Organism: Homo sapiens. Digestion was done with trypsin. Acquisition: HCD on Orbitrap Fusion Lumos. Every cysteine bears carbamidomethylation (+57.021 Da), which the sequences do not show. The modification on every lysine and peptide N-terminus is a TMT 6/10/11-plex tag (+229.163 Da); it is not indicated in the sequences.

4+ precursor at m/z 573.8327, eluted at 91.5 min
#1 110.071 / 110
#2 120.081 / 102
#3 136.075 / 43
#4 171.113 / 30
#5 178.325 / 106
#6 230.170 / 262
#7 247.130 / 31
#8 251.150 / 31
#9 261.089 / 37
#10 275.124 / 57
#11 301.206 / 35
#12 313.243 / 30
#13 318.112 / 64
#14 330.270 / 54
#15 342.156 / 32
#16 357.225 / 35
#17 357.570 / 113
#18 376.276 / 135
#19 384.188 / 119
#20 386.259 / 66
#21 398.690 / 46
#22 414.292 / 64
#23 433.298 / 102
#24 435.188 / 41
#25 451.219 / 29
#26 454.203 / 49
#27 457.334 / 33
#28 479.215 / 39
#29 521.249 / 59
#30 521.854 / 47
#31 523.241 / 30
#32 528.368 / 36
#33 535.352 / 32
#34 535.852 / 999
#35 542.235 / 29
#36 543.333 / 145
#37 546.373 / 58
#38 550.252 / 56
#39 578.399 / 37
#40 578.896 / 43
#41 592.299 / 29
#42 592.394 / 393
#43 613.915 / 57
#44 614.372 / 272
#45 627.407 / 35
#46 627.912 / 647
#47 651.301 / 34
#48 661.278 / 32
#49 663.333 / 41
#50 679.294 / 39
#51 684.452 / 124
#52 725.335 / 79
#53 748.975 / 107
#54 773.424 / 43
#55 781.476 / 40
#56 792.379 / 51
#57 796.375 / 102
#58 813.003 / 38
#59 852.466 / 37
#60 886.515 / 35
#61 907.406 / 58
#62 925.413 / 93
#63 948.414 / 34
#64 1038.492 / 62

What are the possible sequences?
1) ALEAVKLAIEAGFHHID (near certain)

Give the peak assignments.
110.071 immonium H; 120.081 immonium F; 171.113 int AV; 230.170 cleaved tag; 247.130 y2; 251.150 int HI; 275.124 int HH; 301.206 b1; 342.156 int GFH; 384.188 y3; 398.690 y7^2+; 414.292 b2; 454.203 y8-H2O^2+; 457.334 int VK; 479.215 int GFHH; 521.249 y4; 528.368 int AVK; 535.852 b6^2+; 543.333 b3; 592.394 b7^2+; 614.372 b4; 627.912 b8^2+; 684.452 b9^2+; 725.335 y6; 748.975 b10^2+; 796.375 y7; 813.003 b12^2+; 907.406 y8-H2O; 925.413 y8; 1038.492 y9

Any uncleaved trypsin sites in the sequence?
Yes; the enzyme missed 1, after K6.

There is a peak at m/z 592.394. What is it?
For m/z 592.394, the assignment is b7^2+: the first 7 residues (ALEAVKL), charge 2+.

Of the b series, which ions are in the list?
b1, b2, b3, b4, b6, b7, b8, b9, b10 and b12.

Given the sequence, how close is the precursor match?
The computed m/z is 573.8334; the error is therefore -1.2 ppm.